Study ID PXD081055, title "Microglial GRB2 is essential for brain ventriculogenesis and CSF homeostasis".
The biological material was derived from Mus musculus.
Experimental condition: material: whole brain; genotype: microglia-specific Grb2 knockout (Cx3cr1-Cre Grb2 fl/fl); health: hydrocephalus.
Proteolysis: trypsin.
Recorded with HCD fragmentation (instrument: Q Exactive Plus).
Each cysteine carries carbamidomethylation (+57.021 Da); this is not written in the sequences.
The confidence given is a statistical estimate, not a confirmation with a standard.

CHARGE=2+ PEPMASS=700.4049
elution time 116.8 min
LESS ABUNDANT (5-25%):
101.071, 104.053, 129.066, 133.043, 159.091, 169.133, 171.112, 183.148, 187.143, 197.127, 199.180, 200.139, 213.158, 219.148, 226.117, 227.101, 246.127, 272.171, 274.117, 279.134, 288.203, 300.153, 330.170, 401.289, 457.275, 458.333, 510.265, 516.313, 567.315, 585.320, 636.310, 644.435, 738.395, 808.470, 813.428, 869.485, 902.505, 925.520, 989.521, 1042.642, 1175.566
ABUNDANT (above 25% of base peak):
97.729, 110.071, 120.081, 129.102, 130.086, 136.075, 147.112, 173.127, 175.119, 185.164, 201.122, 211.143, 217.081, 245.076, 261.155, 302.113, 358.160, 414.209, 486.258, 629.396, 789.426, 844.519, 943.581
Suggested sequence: DEIVVAESVVVIK
ID confidence: tentative
Other contenders: DELVVAESVVVIK [tentative]
The sequence fits with Ile and with Leu.
Peak labels (best match): y(1)-H2O (129.102), y(1)-NH3 (130.086), y(1) (147.112), a(2) (217.081), b(2) (245.076), internal VAE (300.153), b(3) (358.160), y(4) (458.333), y(6) (644.435), y(8) (844.519), y(9) (943.581), y(10) (1042.642)